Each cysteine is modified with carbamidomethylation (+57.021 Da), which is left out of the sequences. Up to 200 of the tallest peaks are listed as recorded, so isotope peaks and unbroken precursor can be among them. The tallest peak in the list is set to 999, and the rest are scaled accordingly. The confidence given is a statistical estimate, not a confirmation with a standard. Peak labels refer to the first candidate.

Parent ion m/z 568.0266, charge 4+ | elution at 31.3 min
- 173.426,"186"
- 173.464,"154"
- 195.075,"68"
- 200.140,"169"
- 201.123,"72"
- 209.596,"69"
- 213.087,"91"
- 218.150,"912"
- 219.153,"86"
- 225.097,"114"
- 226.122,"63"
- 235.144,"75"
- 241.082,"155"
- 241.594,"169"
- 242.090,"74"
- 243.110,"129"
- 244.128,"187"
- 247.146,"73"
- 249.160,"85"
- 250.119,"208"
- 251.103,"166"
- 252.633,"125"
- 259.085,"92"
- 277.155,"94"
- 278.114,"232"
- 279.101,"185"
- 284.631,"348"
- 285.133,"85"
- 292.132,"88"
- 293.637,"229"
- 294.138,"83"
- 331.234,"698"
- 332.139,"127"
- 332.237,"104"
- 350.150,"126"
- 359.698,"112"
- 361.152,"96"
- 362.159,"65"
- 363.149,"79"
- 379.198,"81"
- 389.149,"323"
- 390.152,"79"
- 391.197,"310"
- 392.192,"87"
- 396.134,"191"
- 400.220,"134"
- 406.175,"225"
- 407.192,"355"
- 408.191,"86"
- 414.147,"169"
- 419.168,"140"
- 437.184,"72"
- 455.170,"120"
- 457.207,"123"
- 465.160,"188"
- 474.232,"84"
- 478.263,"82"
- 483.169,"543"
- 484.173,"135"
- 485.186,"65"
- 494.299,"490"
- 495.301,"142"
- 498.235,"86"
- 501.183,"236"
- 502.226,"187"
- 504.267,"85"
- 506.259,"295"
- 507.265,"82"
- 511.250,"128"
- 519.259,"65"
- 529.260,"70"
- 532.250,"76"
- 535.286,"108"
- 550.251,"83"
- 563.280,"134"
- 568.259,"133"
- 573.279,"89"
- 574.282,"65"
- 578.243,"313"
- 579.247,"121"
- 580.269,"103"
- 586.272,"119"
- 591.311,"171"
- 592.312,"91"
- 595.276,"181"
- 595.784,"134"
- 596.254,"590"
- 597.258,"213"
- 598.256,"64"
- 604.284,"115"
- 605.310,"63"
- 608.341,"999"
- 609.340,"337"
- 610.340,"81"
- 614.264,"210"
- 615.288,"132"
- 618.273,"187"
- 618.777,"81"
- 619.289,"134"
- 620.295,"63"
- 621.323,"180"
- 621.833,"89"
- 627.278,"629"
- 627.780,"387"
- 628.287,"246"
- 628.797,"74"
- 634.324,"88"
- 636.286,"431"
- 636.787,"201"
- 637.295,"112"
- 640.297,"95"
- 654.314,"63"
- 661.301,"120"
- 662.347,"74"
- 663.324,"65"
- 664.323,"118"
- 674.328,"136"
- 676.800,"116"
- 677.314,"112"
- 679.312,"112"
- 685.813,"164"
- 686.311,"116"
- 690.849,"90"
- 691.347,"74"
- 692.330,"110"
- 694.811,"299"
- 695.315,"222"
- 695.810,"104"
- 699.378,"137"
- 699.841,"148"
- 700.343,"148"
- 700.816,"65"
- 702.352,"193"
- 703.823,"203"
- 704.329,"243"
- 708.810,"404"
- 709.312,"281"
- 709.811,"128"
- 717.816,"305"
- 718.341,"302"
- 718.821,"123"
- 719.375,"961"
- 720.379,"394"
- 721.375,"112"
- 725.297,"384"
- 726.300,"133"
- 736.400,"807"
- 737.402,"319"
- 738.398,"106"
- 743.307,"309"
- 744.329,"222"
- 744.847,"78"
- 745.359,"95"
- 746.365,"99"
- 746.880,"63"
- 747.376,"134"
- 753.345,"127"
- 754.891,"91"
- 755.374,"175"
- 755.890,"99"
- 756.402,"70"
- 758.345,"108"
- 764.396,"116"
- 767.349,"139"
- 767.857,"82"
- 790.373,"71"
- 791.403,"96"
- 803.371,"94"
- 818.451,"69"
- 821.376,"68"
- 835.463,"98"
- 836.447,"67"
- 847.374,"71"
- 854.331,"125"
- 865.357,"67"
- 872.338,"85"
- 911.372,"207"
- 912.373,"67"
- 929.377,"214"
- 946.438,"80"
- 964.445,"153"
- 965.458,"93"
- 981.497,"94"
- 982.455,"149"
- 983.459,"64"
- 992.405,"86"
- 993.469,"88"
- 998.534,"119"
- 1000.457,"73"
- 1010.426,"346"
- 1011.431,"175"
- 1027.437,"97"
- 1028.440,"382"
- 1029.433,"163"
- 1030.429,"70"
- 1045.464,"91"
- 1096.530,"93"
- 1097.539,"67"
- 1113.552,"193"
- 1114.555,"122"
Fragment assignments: {"218.15": "y2+", "331.23": "y3+", "494.30": "y4+", "608.34": "y5+", "736.40": "y6+", "835.46": "y7+", "998.53": "y8+", "1113.55": "y9+", "621.32": "y10++", "699.38": "y12++", "414.15": "b3+", "501.18": "b4+", "614.26": "b5+", "743.31": "b6+", "872.34": "b7+", "929.38": "b8+", "1028.44": "b9+", "636.29": "b11++", "717.82": "b12++", "767.35": "b13++", "200.14": "y2-H2O+", "201.12": "y2-NH3+", "591.31": "y5-NH3+", "719.38": "y6-NH3+", "818.45": "y7-NH3+", "981.50": "y8-NH3+", "1096.53": "y9-NH3+", "662.35": "y11-NH3++", "754.89": "y13-H2O++", "755.37": "y13-NH3++", "213.09": "b2-CH4SO+", "350.15": "b3-CH4SO+", "396.13": "b3-H2O+", "483.17": "b4-H2O+", "242.09": "b4-H2O++", "596.25": "b5-H2O+", "725.30": "b6-H2O+", "363.15": "b6-H2O++", "854.33": "b7-H2O+", "911.37": "b8-H2O+", "964.45": "b9-CH4SO+", "1010.43": "b9-H2O+", "627.28": "b11-H2O++", "708.81": "b12-H2O++", "758.35": "b13-H2O++", "225.10": "int HS", "243.11": "int QN", "244.13": "int KD", "249.16": "int YL-CO", "250.12": "int NY-CO", "277.16": "int YL", "278.11": "int NY", "391.20": "int YVQ", "400.22": "int GVKD", "406.18": "int QNY", "407.19": "int KDY", "506.26": "int VKDY", "519.26": "int QNYL", "219.15": "y2+ iso1", "332.24": "y3+ iso1", "408.19": "int KDY iso1", "484.17": "b4-H2O+ iso1", "495.30": "y4+ iso1", "507.27": "int VKDY iso1", "592.31": "y5-NH3+ iso1", "597.26": "b5-H2O+ iso1", "598.26": "b5-H2O+ iso2", "609.34": "y5+ iso1", "610.34": "y5+ iso2", "627.78": "b11-H2O++ iso1", "628.29": "b11-H2O++ iso2", "636.79": "b11++ iso1", "709.31": "b12-H2O++ iso1", "709.81": "b12-H2O++ iso2", "720.38": "y6-NH3+ iso1", "726.30": "b6-H2O+ iso1", "737.40": "y6+ iso1", "767.86": "b13++ iso1", "912.37": "b8-H2O+ iso1", "1011.43": "b9-H2O+ iso1", "1097.54": "y9-NH3+ iso1", "1114.56": "y9+ iso1"}
Proposed peptides:
#1 EM[Oxidation]HSLEEGVKDYVQNYLAK	0.99
PTMs: oxidation on M2
Monoisotopic mass: 2268.0732 Da
Explained intensity: 58%
Bonds covered: 15 of 18
Source protein: ADP-L-glycero-D-manno-heptose-6-epimerase (hldD, Q8RIA5)
Position in protein: 309-327
Measured neutral mass: 2268.077 Da
Order taken from the database: E1-H3, A18-K19

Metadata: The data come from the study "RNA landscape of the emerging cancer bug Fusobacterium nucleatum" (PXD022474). The sample derives from Fusobacterium nucleatum subsp. nucleatum ATCC 23726. Recorded for this sample: strain: ATCC 23726. The digest was prepared with trypsin. The measurements used Orbitrap Fusion as the mass spectrometer and HCD for fragmentation.